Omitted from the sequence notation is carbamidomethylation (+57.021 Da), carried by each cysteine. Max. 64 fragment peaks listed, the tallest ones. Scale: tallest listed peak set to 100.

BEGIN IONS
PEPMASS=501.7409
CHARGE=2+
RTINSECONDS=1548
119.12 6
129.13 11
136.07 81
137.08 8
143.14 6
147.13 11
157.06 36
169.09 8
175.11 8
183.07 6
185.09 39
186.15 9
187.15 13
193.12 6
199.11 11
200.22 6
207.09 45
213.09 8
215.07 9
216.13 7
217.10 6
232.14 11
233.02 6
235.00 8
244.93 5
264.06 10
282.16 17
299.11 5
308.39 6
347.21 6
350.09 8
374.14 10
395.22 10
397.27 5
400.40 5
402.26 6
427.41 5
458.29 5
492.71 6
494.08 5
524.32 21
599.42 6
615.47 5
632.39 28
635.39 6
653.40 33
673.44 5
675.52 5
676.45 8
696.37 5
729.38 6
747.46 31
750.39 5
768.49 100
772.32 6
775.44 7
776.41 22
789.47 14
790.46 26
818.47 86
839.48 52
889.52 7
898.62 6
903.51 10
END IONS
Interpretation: YADEEIPR[Label:13C(6)15N(4)] [near certain, 99%]
Chemical formula: C37[13C]6H65N7[15N]4O16
Precursor error: -2.1 ppm
Intensity explained: 48%
Bond coverage: 7 of 7
Order taken from the database: none
Annotated peaks: y1 185.09 | a2 207.09 | b2 235.00 | y2-H2O 264.06 | y2 282.16 | b3 350.09 | y3 395.22 | y4 524.32 | y5-H2O 635.39 | y5 653.40 | y6-H2O 750.39 | y6 768.49 | a7 790.46 | b7 818.47 | y7 839.48

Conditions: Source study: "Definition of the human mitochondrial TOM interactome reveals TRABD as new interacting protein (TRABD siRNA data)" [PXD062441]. organism=Homo sapiens. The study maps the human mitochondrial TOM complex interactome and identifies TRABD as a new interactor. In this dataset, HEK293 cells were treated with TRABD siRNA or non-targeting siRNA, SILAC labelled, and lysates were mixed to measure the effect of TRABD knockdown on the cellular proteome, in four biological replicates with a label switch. The sample: strain: HEK293 Flp-In T-REx; material: whole cell lysate; medium: SILAC DMEM high glucose with 10% dialyzed FBS; time: 72 h after siRNA transfection; silac mix: TRABD siRNA versus non-targeting siRNA. Proteins were cut into peptides with trypsin. Spectra were acquired by HCD fragmentation; the instrument was Orbitrap Ascend. The fragment scans are low resolution (about ±0.5 m/z).